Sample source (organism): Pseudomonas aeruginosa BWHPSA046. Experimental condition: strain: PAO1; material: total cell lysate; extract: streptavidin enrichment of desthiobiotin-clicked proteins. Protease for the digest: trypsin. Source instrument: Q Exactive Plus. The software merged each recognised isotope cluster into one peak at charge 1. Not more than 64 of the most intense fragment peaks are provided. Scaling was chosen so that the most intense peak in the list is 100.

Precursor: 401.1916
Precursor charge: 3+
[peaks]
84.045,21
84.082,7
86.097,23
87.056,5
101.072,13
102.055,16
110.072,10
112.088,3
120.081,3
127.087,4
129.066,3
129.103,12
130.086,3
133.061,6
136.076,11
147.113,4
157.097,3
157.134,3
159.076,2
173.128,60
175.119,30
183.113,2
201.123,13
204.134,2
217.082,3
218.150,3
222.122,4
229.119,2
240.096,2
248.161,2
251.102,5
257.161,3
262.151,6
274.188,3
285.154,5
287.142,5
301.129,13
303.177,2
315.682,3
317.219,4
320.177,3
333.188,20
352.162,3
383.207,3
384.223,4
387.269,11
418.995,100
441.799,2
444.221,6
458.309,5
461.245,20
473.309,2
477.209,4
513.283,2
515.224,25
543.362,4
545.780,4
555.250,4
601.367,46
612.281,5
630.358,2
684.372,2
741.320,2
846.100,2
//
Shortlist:
#1 YHVDPEQASR (almost certain, 99%)
Elemental formula: C51H76N16O18; Calculated monoisotopic mass: 1200.5523 Da; Precursor mass error: +0.5 ppm; Matched intensity: 34%; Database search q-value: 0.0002; Source protein: Exopolyphosphatase (ppx, Q9S605); Neutral mass: 1200.553 Da
Identified fragments:
84.045  E-H2O immonium
101.072  Q immonium
102.055  E immonium
110.072  H immonium
112.088  R-NH3 immonium
136.076  Y immonium
175.119  y1
222.122  y4-H2O++
262.151  y2
301.129  b2
333.188  y3
352.162  internal HVD
444.221  y4-NH3
461.245  y4
515.224  b4
612.281  b5
741.320  b6